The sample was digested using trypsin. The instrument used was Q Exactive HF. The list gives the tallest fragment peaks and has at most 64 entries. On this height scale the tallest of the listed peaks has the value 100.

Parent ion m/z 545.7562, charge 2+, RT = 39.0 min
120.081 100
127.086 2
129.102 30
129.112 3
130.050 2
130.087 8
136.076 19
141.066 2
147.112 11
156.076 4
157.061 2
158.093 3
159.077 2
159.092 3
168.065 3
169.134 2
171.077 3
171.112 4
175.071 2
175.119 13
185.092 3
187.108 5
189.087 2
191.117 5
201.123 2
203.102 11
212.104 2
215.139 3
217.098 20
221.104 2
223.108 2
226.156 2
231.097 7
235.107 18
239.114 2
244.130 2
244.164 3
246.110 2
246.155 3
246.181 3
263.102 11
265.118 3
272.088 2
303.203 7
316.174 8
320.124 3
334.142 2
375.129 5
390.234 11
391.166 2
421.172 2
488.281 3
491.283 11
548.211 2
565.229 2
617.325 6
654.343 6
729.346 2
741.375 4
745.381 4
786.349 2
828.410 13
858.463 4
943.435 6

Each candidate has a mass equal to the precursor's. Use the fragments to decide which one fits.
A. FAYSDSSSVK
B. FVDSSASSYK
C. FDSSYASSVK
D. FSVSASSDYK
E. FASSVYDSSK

Choice C (FDSSYASSVK). b and y ion matches: 3 for A, 3 for B, 8 for C, 3 for D and 2 for E.

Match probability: 99%
Labelled peaks:
ion	m/z
imm F	120.081
y1-H2O	129.102
y1-NH3	130.087
imm Y	136.076
int(AS-H2O)	141.066
y1	147.112
int(SS-H2O)	157.061
int(AS)	159.077
int(SS)	175.071
int(SV)	187.108
a2	235.107
int(ASS)	246.110
y2	246.181
b2	263.102
y5	491.283
y6	654.343
y7	741.375
y8	828.410
y9	943.435